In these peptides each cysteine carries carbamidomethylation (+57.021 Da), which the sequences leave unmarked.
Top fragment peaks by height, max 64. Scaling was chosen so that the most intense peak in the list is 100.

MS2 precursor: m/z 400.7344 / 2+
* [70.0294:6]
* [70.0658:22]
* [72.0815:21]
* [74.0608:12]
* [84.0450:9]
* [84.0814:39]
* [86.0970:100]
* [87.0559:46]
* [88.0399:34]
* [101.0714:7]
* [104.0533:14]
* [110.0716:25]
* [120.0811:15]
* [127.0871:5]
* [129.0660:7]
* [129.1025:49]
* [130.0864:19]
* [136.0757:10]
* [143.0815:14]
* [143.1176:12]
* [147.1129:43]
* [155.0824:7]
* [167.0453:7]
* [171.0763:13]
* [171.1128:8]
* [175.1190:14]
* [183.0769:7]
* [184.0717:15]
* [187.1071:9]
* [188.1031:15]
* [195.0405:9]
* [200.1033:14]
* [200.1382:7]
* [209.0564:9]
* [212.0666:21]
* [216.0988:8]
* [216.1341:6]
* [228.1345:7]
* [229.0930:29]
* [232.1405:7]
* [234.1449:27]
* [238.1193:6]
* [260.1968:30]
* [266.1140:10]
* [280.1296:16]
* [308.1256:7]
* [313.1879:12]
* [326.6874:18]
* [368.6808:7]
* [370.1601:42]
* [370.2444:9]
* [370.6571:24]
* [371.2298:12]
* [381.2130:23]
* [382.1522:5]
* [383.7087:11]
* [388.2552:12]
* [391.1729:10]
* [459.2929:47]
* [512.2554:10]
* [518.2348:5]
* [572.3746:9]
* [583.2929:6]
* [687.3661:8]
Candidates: {"NNIAQLK": "99%"}
Formula: C34H61N11O11
Calculated mass: 799.4552 Da
Precursor error: -1.2 ppm
Bonds covered: 5 of 6
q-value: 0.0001
Precursor neutral mass: 799.454 Da
Marked peaks: imm(Q-NH3) 84.0450 | imm(K-NH3) 84.0814 | imm(L/I) 86.0970 | a1 87.0559 | imm(Q) 101.0714 | y1-H2O 129.1025 | y1-NH3 130.0864 | y1 147.1129 | b2-NH3 212.0666 | b2 229.0930 | y2 260.1968 | internal IAQ 313.1879 | y3-H2O 370.2444 | y3-NH3 371.2298 | y3 388.2552 | y4 459.2929 | y5 572.3746

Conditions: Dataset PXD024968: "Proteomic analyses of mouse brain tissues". The analysed material came from Mus musculus. Enzyme used for proteolysis: trypsin. Spectra from Q Exactive HF, fragmentation method HCD.